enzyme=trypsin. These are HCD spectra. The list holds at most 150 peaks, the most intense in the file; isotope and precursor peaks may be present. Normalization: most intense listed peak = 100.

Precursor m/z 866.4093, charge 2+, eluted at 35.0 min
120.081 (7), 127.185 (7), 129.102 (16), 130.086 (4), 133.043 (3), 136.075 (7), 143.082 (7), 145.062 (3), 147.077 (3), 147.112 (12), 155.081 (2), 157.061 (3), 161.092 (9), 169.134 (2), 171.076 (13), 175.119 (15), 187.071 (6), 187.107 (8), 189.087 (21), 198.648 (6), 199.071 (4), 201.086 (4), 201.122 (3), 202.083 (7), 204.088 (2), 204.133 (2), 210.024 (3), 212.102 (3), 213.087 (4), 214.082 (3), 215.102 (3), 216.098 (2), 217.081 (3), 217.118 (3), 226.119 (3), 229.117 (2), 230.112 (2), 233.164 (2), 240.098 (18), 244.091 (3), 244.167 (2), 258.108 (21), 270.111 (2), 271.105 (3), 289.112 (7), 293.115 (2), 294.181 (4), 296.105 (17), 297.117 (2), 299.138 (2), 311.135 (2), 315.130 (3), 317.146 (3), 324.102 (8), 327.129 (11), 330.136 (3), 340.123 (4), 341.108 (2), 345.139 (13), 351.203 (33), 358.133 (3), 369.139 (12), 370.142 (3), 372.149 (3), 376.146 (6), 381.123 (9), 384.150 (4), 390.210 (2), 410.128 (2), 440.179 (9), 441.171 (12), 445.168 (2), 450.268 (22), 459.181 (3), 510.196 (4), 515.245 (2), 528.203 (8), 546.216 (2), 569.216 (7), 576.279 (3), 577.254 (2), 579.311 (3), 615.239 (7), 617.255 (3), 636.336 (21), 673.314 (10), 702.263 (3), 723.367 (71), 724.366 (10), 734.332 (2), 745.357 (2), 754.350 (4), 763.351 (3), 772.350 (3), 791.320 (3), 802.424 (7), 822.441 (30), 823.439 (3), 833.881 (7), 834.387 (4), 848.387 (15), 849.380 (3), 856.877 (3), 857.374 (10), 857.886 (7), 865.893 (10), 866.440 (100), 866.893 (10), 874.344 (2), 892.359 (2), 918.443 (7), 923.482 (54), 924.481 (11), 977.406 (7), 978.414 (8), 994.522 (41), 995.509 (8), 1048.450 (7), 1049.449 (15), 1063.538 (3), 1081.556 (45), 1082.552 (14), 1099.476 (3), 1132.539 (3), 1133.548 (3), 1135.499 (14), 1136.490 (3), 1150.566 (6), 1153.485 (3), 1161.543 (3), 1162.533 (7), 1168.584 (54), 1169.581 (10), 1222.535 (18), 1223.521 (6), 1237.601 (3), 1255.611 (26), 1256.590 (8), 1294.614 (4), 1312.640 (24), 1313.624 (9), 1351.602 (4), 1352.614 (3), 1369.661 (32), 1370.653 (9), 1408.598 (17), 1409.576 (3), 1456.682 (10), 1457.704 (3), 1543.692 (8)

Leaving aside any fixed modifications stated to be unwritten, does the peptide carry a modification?
None.

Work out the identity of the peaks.
m/z 147.11: y1
m/z 294.18: y2
m/z 351.20: y3
m/z 450.27: y4
m/z 579.31: y5
m/z 636.34: y6
m/z 723.37: y7
m/z 822.44: y8
m/z 923.48: y9
m/z 994.52: y10
m/z 1081.56: y11
m/z 1168.58: y12
m/z 1255.61: y13
m/z 1312.64: y14
m/z 1369.66: y15
m/z 1456.68: y16
m/z 189.09: b2
m/z 1153.49: b14
m/z 129.10: y1-H2O
m/z 130.09: y1-NH3
m/z 1063.54: y11-H2O
m/z 1150.57: y12-H2O
m/z 576.28: y12-NH3 2+
m/z 1237.60: y13-H2O
m/z 1294.61: y14-H2O
m/z 763.35: y17-H2O 2+
m/z 171.08: b2-H2O
m/z 258.11: b3-H2O
m/z 345.14: b4-H2O
m/z 459.18: b6-H2O
m/z 546.22: b7-H2O
m/z 791.32: b10-H2O
m/z 892.36: b11-H2O
m/z 1135.50: b14-H2O
m/z 161.09: a2
m/z 145.06: int(SG)
m/z 187.07: int(GE)
m/z 187.11: int(VS)
m/z 201.12: int(TV)
m/z 202.08: int(SGG)
m/z 229.12: int(EV)
m/z 289.11: int(SSGG)
m/z 120.08: imm(F)
m/z 724.37: y7 isotope
m/z 823.44: y8 isotope
m/z 924.48: y9 isotope
m/z 1082.55: y11 isotope
m/z 1169.58: y12 isotope
m/z 1370.65: y15 isotope

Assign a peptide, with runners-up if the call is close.
STSSGGSSSATVSGEVGFK (confident)